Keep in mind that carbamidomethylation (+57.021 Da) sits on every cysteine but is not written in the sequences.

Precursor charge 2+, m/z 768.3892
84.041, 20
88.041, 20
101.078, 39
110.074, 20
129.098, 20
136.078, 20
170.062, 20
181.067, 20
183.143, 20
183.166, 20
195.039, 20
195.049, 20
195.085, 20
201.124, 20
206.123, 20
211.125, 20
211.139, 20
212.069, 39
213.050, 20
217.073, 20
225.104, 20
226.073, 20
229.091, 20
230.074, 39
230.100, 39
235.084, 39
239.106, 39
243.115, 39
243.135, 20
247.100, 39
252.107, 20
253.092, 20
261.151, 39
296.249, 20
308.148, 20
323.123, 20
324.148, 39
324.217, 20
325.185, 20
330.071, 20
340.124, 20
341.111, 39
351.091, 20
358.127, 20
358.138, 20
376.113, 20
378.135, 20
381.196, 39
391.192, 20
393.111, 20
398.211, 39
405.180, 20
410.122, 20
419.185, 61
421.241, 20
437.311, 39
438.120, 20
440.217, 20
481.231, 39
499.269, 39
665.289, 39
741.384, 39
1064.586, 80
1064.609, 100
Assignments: 261.151 = y2, 398.211 = y3, 499.269 = y4, 741.384 = y6, 1064.609 = y9, 230.074 = b2, 358.138 = b3, 129.098 = y1-18, 381.196 = y3-17, 481.231 = y4-18, 212.069 = b2-18, 213.050 = b2-17, 340.124 = b3-18, 341.111 = b3-17, 665.289 = b6-17, 88.041 = a1, 325.185 = internal NPL, 437.311 = internal PLIL, 84.041 = imm E-18, 110.074 = imm H
Match: DNQNPLILETHNK (99%)
Modified residues: none | Elemental formula: C65H106N20O23 | Explained intensity: 38% | Backbone bonds with an ion: 7 of 12 | Protein's organism: Helicobacter pylori | Neutral mass: 1534.764 Da | Order taken from the database: D1-N2, P5-I7, L8-E9, N12-K13

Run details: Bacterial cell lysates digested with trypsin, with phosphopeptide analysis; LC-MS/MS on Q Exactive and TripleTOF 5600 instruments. Experimental condition: organism: Helicobacter pylori. Digestion was done with trypsin.